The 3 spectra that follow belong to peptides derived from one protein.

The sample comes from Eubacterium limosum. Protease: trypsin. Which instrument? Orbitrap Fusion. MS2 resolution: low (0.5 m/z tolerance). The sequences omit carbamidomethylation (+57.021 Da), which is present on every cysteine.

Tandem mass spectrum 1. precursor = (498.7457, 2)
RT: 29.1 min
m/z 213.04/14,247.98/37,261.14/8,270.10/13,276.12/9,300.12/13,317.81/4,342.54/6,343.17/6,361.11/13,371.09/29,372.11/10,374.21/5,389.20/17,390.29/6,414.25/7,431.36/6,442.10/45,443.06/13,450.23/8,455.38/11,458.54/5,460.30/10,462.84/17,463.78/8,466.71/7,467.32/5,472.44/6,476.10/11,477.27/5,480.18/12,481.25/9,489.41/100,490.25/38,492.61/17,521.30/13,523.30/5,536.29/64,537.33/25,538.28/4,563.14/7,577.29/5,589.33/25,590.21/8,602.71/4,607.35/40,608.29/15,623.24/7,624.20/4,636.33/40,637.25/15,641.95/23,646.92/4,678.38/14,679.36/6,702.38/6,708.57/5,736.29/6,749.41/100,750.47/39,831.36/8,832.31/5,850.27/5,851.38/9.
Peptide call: SCLDFLNK [firm, 99%]
Assignments: y(6) (749.41), prec-18^2 (489.41), y(5) (636.33), y(6) isotope (750.47), b(2) (247.98), y(5) isotope (637.25), y(4) (521.30), b(3) (361.11), b(4) (476.10), y(7)^2 (455.38), y(2) (261.14), b(5) (623.24), b(3)-18 (343.17), b(6) (736.29), b(7) (850.27), y(3) (374.21), b(4) isotope (477.27)

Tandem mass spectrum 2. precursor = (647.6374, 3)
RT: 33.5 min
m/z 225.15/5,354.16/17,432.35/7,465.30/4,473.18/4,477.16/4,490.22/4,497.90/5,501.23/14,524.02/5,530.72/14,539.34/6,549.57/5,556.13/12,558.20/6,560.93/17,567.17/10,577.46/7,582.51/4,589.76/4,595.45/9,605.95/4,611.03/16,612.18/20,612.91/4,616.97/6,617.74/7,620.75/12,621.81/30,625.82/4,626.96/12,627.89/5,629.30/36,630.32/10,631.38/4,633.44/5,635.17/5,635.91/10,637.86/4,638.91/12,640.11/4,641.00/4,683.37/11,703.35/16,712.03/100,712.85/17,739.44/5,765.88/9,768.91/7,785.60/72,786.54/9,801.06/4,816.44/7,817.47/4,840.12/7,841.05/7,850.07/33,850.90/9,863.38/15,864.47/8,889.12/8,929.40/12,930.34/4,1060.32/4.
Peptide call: EIEFGKDQMCFYFVK [firm, 99%]
Assignments: y(11)^2 (712.03), y(12)^2 (785.60), y(13)^2 (850.07), b(3)-18 (354.16), y(5) (703.35), y(6) (863.38), b(9)-18^2 (530.72), b(4)-18 (501.23), b(8)-18 (929.40), y(4) (556.13), y(10)^2 (683.37), y(13)^3 (567.17), b(12)-18^2 (765.88), y(6) isotope (864.47), b(14)-18^2 (889.12), y(6)^2 (432.35), b(5)-18 (558.20), y(7)^2 (497.90), b(2)-18 (225.15), b(8)-18 isotope (930.34)

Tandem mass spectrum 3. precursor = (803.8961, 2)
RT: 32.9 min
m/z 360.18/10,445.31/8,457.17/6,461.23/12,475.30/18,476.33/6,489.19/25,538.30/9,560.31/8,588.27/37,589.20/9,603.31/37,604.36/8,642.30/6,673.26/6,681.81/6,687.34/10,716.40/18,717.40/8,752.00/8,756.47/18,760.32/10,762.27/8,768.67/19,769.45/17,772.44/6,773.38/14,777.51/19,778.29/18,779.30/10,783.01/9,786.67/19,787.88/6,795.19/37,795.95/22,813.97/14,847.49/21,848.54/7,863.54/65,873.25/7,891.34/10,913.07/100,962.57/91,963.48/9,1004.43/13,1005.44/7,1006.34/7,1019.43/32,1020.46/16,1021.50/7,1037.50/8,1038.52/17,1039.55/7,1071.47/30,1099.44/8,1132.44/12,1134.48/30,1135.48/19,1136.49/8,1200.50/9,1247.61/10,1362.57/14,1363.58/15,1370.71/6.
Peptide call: LMDLDGDMIQNTIK [firm, 99%]
Assignments: y(8) (962.57), b(5) (588.27), prec-18^2 (795.19), y(5) (603.31), y(9) (1019.43), y(10) (1134.48), y(7) (847.49), y(10) isotope (1135.48), y(6) (716.40), y(4) (475.30), y(9) isotope (1020.46), y(12) isotope (1363.58), y(12) (1362.57), b(9) (1004.43), b(10) (1132.44), b(7) (760.32), b(8) (891.34), b(3) (360.18), y(11) (1247.61), b(5) isotope (589.20), y(8) isotope (963.48), y(6) isotope (717.40), y(5) isotope (604.36), a(4) (445.31), a(5) (560.31), b(9) isotope (1005.44), b(8)-18 (873.25), y(7) isotope (848.54), y(12)^2 (681.81), y(4)-18 (457.17), y(4) isotope (476.33)

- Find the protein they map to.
  TetR family transcriptional regulator (B2M23_12545, A0AAC9W346).

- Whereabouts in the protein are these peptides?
  SCLDFLNK (131-138), EIEFGKDQMCFYFVK (167-181), LMDLDGDMIQNTIK (186-199).

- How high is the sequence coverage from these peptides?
  Out of 217 residues, 37; that is 17%.